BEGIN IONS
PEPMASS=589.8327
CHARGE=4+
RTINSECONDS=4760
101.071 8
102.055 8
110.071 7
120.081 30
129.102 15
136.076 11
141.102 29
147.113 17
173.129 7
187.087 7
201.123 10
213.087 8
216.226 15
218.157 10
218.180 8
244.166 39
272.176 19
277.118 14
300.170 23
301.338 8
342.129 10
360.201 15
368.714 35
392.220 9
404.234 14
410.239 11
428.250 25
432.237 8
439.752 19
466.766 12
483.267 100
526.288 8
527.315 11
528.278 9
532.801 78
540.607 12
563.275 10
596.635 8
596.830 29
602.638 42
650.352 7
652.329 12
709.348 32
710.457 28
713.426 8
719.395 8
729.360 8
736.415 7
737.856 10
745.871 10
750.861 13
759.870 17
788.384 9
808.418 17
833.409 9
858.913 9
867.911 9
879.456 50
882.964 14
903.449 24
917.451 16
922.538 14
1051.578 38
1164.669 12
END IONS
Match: VELRVLPDELQVSAAPPGPRGR
Confidence: 90%
Other contenders: nothing close
PTMs: none | Formula: C103H174N32O31 | Precursor error: -0.2 ppm | Intensity explained: 41% | Protein: Immunoglobulin superfamily member 8 (Igsf8, Q8R366) | Order not fixed by the main ion series: V1-L6, P7-D8, P16-R22
Fragment matches: {"101.071": "immonium Q", "102.055": "immonium E", "201.123": "a(2)+", "342.129": "PDE internal", "360.201": "y(7)-NH3++", "368.714": "y(7)++", "404.234": "y(8)++", "428.250": "LQVS internal", "439.752": "y(9)++", "483.267": "y(10)++", "526.288": "b(9)++", "532.801": "y(11)++", "596.830": "y(12)++", "710.457": "b(6)+", "719.395": "y(7)-NH3+", "736.415": "y(7)+", "922.538": "b(8)+", "1051.578": "b(9)+", "1164.669": "b(10)+"}

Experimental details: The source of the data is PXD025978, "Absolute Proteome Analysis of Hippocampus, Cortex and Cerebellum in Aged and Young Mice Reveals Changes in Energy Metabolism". Species of origin: Mus musculus. Digestion protease: trypsin. Note that the data were acquired on Q Exactive HF with HCD fragmentation.